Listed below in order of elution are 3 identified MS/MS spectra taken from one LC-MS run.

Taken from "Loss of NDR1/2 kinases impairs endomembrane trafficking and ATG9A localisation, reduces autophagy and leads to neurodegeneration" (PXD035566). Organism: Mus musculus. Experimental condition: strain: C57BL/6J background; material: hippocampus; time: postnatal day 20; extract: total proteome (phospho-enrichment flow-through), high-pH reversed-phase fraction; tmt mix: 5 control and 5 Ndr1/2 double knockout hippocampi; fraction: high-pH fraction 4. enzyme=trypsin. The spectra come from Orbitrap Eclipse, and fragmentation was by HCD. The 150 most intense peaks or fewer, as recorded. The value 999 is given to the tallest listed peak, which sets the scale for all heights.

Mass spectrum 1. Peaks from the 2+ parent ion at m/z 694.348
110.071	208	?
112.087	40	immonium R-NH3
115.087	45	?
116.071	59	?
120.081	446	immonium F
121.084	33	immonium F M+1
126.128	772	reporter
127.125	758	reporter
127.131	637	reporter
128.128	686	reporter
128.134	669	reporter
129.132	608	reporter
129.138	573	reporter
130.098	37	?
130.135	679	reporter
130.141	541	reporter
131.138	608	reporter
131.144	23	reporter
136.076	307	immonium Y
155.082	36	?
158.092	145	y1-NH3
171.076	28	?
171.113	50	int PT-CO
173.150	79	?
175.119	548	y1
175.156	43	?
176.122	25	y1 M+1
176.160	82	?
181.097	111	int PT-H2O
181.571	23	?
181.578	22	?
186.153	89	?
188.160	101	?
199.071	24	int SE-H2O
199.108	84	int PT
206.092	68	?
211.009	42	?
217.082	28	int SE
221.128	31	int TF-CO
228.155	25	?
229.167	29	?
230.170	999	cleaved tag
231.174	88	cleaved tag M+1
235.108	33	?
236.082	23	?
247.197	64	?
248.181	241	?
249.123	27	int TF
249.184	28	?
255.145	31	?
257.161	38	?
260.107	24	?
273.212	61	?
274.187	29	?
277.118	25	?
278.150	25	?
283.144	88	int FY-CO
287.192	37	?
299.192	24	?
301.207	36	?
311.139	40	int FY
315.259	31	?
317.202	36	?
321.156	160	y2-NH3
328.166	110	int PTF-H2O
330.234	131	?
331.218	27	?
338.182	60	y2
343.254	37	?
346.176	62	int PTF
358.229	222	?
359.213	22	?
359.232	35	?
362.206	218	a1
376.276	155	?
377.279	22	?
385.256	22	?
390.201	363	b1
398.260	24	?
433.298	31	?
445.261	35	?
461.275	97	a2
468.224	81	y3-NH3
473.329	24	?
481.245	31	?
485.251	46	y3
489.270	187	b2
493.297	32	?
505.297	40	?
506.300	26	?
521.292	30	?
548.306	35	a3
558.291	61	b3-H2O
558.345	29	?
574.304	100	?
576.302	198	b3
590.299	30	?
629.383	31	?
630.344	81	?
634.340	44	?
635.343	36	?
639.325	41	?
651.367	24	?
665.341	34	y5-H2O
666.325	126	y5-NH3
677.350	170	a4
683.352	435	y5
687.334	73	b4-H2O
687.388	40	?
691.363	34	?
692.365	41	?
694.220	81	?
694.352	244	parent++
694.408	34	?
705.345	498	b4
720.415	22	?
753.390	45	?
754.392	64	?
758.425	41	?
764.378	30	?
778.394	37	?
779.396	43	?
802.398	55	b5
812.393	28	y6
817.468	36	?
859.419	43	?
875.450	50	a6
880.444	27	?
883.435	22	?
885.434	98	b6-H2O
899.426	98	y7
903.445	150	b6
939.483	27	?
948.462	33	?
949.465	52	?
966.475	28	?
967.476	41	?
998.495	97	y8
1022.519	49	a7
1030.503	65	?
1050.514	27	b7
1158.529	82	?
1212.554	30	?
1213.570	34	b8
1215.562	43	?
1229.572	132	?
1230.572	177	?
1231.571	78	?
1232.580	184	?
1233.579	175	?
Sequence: [+229.1629]-C[+57.0215]VSEPTFYR (secure, 99%)
Formula: C59[13C]4H95N14[15N]O18S
Monoisotopic mass: 1386.6805 Da
Neutral mass: 1386.681 Da
Probably co-isolated: [+229.1629]-QFEGSTSFVR, charge 2, m/z 693.86; its peaks: y2 274.187, b2 505.297, b3 634.340, b4 691.363, y7 753.390, b5 778.394, b7 966.475

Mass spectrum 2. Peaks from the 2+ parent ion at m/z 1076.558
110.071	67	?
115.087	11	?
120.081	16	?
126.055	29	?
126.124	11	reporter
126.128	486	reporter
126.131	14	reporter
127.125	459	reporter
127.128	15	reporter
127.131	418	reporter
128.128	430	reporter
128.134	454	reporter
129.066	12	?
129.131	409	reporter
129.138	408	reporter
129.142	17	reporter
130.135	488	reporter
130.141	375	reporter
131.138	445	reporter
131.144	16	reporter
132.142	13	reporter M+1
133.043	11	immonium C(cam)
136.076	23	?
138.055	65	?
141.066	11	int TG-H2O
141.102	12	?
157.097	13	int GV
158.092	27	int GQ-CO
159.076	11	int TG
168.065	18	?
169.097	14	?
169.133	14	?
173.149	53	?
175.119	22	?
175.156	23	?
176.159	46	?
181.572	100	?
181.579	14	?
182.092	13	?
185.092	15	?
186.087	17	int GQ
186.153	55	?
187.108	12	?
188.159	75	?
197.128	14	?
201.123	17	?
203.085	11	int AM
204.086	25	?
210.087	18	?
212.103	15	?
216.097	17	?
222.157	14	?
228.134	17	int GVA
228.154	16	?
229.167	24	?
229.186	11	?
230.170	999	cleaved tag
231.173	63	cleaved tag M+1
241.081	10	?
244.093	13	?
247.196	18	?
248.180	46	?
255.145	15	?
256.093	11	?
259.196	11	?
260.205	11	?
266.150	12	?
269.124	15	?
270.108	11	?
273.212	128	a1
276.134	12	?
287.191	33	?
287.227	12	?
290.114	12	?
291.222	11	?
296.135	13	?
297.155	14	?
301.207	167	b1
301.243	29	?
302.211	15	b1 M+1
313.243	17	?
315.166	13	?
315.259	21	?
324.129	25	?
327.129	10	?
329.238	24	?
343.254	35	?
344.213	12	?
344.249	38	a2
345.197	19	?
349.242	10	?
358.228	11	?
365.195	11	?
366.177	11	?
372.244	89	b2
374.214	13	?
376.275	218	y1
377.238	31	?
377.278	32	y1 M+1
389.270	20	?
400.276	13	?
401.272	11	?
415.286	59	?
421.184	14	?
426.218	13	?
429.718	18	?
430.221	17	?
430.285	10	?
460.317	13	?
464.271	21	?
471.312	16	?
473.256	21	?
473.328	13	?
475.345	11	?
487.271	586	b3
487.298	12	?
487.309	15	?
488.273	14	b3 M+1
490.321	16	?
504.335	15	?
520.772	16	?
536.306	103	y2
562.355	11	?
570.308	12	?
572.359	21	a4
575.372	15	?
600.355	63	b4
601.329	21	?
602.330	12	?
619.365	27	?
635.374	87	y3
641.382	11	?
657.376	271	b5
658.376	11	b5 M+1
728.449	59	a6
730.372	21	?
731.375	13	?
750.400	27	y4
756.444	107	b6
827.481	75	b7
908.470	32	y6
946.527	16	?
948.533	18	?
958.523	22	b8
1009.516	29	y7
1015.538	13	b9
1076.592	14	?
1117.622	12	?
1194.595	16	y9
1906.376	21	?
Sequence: [+229.1629]-AADIGVAMGQTGTDVC[+57.0215]K[+229.1629] (secure, 99%)
Formula: C84[13C]8H156N22[15N]2O30S2
Monoisotopic mass: 2151.1070 Da
Neutral mass: 2151.101 Da

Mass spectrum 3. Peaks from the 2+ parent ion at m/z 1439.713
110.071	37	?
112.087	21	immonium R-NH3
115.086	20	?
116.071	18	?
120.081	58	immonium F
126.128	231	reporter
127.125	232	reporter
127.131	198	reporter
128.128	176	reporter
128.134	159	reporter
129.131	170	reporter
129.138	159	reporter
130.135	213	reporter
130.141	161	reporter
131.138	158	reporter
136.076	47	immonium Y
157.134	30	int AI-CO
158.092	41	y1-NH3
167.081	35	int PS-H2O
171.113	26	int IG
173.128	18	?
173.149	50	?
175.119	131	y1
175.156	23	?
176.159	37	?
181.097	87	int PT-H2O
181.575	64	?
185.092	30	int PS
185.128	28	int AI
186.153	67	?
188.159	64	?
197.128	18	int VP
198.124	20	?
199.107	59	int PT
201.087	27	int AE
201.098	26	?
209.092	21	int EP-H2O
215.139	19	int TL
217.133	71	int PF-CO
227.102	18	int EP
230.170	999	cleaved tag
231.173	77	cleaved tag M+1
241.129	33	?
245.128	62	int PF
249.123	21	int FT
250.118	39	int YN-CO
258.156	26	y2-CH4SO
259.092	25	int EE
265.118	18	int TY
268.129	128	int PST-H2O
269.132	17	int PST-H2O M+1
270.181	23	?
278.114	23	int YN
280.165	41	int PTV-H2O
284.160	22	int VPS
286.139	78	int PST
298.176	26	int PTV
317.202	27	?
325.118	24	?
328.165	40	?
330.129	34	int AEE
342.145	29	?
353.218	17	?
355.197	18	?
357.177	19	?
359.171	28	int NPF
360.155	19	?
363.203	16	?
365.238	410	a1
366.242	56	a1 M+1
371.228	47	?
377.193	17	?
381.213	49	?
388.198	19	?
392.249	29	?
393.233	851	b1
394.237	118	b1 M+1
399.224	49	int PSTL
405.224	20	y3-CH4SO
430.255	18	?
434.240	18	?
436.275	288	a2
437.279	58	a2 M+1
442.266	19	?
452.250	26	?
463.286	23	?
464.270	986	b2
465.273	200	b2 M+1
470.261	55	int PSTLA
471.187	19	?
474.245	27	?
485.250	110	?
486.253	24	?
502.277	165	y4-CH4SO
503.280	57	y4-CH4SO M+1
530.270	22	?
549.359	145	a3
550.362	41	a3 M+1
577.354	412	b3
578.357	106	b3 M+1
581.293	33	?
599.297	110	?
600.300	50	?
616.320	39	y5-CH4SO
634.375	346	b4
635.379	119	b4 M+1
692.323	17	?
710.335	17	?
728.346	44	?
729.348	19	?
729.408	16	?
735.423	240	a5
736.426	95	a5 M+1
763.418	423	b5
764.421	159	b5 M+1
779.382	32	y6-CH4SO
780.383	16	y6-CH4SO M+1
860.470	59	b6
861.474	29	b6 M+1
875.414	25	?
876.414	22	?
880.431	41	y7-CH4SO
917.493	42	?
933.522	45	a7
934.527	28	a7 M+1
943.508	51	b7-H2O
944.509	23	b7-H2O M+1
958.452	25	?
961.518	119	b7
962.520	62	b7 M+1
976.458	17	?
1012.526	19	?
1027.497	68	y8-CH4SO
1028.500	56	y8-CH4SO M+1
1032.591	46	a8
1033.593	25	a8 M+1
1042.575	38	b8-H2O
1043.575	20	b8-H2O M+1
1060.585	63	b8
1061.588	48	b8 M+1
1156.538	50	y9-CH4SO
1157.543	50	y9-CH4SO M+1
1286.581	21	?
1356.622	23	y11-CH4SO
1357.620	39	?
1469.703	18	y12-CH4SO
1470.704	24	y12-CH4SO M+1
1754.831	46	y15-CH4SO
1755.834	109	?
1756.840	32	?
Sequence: [+229.1629]-YAIGEPTVPSTLAEEFTYNPFM[+15.9949]R (probable, 90%)
Formula: C129[13C]4H197N28[15N]O40S
Monoisotopic mass: 2877.4098 Da
Neutral mass: 2877.411 Da